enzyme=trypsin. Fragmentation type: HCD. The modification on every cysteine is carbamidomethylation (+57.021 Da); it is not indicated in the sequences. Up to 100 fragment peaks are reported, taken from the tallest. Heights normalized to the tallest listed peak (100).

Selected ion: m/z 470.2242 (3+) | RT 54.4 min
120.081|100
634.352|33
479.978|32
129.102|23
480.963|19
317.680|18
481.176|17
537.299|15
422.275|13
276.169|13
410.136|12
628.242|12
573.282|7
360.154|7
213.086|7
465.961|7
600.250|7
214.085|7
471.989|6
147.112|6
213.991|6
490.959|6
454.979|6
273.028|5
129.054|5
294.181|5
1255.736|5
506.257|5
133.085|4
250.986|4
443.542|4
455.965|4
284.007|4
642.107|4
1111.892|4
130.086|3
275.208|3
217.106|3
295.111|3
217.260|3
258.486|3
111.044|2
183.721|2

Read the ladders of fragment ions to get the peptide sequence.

For the precursor at m/z 470.2242 in charge state 3+, the neutral mass is 1407.651 Da.

y series, C-terminal residue first, counted from water plus a proton (19.018):
y1 147.112: +128.094 = K
y2 275.208: +128.096 = K
y3 422.275: +147.067 = F
y4 537.299: +115.024 = D
y5 634.352: +97.053 = P
Remainder from the last y ion to MH+: 774.31 = a gap, left open

The b ions, taken from the N-terminus, build up from a proton (1.007):
b2 295.111: +294.104 = maybe F + M(+15.99), or M + Y; order not shown
b3 410.136: +115.025 = D
b4 481.176: +71.040 = A
b5 628.242: +147.066 = F

b 628.242 plus y 634.352 differs from the neutral mass plus two protons by 147.07 = F

That gives [294.104 Da]DAFFPDFKK; these steps do not settle the rest.

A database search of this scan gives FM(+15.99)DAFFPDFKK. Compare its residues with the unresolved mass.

294.104 = FM(+15.99) (calculated 294.104)
Calculated mass 1407.653 Da; observed 1407.651 Da.

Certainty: firm, 99%
Assignments:
147.112	y1+ +K
275.208	y2+ +K
422.275	y3+ +F
537.299	y4+ +D
634.352	y5+ +P
317.680	y5++
295.111	b2+ +FM(+15.99)
410.136	b3+ +D
481.176	b4+ +A
628.242	b5+ +F
129.102	y1-H2O+
130.086	y1-NH3+
600.250	a5+
213.086	internal PD
276.169	internal FK
360.154	internal FPD
120.081	Imm-F